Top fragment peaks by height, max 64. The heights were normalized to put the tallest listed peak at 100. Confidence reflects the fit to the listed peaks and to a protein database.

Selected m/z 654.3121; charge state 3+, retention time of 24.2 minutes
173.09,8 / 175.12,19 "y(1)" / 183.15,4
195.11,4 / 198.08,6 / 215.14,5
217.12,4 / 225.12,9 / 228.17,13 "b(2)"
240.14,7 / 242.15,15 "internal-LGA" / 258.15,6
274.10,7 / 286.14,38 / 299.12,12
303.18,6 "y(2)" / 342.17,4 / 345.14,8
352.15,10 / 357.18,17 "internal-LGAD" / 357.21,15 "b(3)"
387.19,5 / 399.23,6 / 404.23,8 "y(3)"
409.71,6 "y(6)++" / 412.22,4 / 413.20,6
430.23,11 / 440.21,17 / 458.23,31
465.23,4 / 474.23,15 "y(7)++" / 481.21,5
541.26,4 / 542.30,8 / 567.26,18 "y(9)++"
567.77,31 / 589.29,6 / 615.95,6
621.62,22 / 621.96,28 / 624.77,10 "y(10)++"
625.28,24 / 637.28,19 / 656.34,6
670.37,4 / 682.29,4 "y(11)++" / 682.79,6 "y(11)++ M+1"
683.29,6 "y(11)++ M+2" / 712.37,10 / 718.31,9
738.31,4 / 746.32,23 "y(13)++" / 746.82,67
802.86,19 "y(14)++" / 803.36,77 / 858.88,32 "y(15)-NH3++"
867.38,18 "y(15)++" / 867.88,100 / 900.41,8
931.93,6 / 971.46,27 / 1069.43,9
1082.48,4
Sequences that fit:
- VKELGADDADEERETQR (prob. 0.99)
Modified residues: none
Chemical formula: C78H129N25O34
Calculated mass: 1959.9134 Da
Precursor error: +0.6 ppm
Explained intensity: 26%
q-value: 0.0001
Protein match: Phosphoinositide phospholipase C (plc, I6PEB9)
Location: 217-233
Taxon: Chlamydomonas reinhardtii
Order not fixed by the main ion series: V1-K2, G5-A6, A9-D10, E12-E14

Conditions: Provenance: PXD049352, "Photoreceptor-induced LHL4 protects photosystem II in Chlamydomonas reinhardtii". Sample from Chlamydomonas reinhardtii. Protease used: trypsin. MS used: Orbitrap Exploris 480.